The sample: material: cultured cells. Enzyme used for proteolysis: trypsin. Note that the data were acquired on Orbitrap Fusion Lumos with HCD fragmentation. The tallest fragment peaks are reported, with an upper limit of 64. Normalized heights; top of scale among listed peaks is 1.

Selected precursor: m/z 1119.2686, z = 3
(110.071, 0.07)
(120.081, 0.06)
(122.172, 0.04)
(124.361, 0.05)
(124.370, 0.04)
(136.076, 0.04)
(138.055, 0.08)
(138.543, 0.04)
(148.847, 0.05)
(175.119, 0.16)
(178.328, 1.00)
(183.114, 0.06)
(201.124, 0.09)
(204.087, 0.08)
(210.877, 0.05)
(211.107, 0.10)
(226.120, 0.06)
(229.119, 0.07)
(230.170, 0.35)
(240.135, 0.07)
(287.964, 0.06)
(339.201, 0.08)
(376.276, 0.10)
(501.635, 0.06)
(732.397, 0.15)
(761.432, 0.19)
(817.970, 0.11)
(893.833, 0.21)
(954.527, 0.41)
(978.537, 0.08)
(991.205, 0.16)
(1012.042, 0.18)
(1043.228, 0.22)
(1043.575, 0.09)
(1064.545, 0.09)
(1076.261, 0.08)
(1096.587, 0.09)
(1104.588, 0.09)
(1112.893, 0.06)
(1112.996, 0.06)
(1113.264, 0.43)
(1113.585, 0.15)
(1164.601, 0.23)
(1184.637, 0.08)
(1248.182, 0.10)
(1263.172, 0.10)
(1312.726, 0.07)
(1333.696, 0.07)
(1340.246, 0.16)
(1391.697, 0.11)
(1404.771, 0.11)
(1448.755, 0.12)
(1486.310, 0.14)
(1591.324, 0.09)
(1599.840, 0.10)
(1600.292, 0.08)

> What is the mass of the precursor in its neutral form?
The expression (m/z − 1.00728) × 3 evaluates to 3354.784 Da.

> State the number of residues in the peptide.
Length: 25 residues.

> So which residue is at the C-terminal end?
Arginine, i.e. R.

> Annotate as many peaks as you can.
- 175.12: y1 +R
- 732.40: y6
- 978.54: y8 +FV
- 1164.60: y10 +GE
- 761.43: y11^2 +K(tmt)
- 817.97: y12^2 +L
- 954.53: y14^2 +SW
- 1012.04: y15^2 +D
- 1248.18: y17^2 +K(tmt)D
- 1340.25: y19^2 +AL
- 1404.77: y20^2 +E
- 1486.31: y21^2 +Y
- 1043.23: y23^3 +GV
- 1076.26: y24^3 +V
- 229.12: b2 +EV
- 1333.70: b10
- 1448.76: b11 +D
- 1096.59: b15^2
- 1263.17: b18^2 +GEF
- 1312.73: b19^2 +V
- 1591.32: b24^2
- 211.11: b2-H2O
- 201.12: a2
- 1113.26: p-H2O^3
- 1113.59: p-NH3^3
- 120.08: immonium F
- 136.08: immonium Y
- 230.17: whole tag

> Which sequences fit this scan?
EVGVYEALK(tmt)DDSWLK(tmt)GEFVTTVQQR
Confidence: 0.99